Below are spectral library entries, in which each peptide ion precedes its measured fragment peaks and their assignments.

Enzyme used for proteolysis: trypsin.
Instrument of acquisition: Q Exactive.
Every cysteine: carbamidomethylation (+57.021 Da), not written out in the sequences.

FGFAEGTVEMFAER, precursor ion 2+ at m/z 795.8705
155.082 Th / 28
159.092 Th / 10
169.098 Th / 9
169.133 Th / 11
171.113 Th / 19
173.129 Th / 12 "internal TV-CO"
175.119 Th / 43 "y1"
177.102 Th / 16 "a2"
183.114 Th / 9 "internal TV-H2O"
191.118 Th / 13 "internal FA-CO"
197.128 Th / 10
201.087 Th / 17 "internal AE"
201.124 Th / 21 "internal TV"
205.098 Th / 39 "b2"
207.113 Th / 17
212.103 Th / 11
215.139 Th / 10
219.114 Th / 14 "internal FA"
219.149 Th / 17
226.119 Th / 9
226.155 Th / 11
228.135 Th / 10
229.118 Th / 16 "internal VE"
231.114 Th / 9
235.108 Th / 19
242.151 Th / 9
243.133 Th / 9
247.145 Th / 10
254.150 Th / 12
260.197 Th / 11
271.176 Th / 9
274.123 Th / 10
274.187 Th / 9
276.134 Th / 18 "internal GFA"
294.180 Th / 9
307.144 Th / 13
318.182 Th / 16
325.188 Th / 12
334.181 Th / 9
352.165 Th / 39 "b3"
362.172 Th / 13
375.201 Th / 14 "y3"
505.279 Th / 57
522.269 Th / 15 "y4"
653.307 Th / 27 "y5"
782.351 Th / 36 "y6"
797.486 Th / 18
798.502 Th / 9
847.470 Th / 14
881.420 Th / 36 "y7"
914.496 Th / 57
960.560 Th / 13
982.466 Th / 29 "y8"
1021.473 Th / 11 "y9-H2O"
1039.489 Th / 100 "y9"
1043.539 Th / 17
1069.595 Th / 11
1070.623 Th / 11
1107.625 Th / 15
1150.520 Th / 12 "y10-H2O"
1156.615 Th / 14
1168.531 Th / 62 "y10"
1239.570 Th / 50 "y11"
1271.655 Th / 19
Probability: 0.99

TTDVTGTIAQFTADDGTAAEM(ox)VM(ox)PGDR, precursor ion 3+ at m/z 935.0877
173.092 Th / 4 "internal TA"
175.119 Th / 18 "y1"
185.092 Th / 7 "b2-H2O"
185.165 Th / 5
187.108 Th / 4
200.104 Th / 6 "internal AQ"
200.139 Th / 6
201.123 Th / 6 "internal VT"
203.102 Th / 7 "b2"
228.134 Th / 8
231.115 Th / 4
271.140 Th / 8
300.120 Th / 12 "b3-H2O"
316.151 Th / 4 "internal TDV"
318.129 Th / 23 "b3"
347.171 Th / 5 "y3"
389.204 Th / 9 "a4"
417.199 Th / 9 "b4"
427.194 Th / 5 "y4-NH3"
444.221 Th / 100 "y4"
500.233 Th / 6 "b5-H2O"
518.243 Th / 7 "b5"
519.255 Th / 4
527.259 Th / 9 "y5-CH4SO"
591.256 Th / 25 "y5"
626.328 Th / 5 "y6-CH4SO"
640.293 Th / 7
658.299 Th / 8 "b7-H2O"
676.310 Th / 5 "b7"
690.329 Th / 12 "y6"
709.362 Th / 5
753.371 Th / 7
754.365 Th / 4
771.390 Th / 11 "b8-H2O"
773.364 Th / 9 "y7-CH4SO"
789.404 Th / 5 "b8"
831.447 Th / 4
834.450 Th / 6
837.357 Th / 11 "y7"
838.382 Th / 7
842.426 Th / 4 "b9-H2O"
902.405 Th / 12 "y8-CH4SO"
909.447 Th / 6
966.398 Th / 14 "y8"
973.439 Th / 16 "y9-CH4SO"
980.476 Th / 5
988.496 Th / 5 "b10"
1037.440 Th / 18 "y9"
1044.477 Th / 9 "y10-CH4SO"
1108.477 Th / 10 "y10"
1135.555 Th / 4 "b11"
1136.570 Th / 4
1150.647 Th / 5
1151.653 Th / 6
1202.550 Th / 6 "y12-CH4SO"
1210.598 Th / 4
1266.545 Th / 5 "y12"
1384.711 Th / 8
1385.714 Th / 9
1433.630 Th / 4
1496.607 Th / 4 "y14"
1497.598 Th / 5 "y14 isotope"
1498.755 Th / 4
1504.643 Th / 4
Probability: 0.99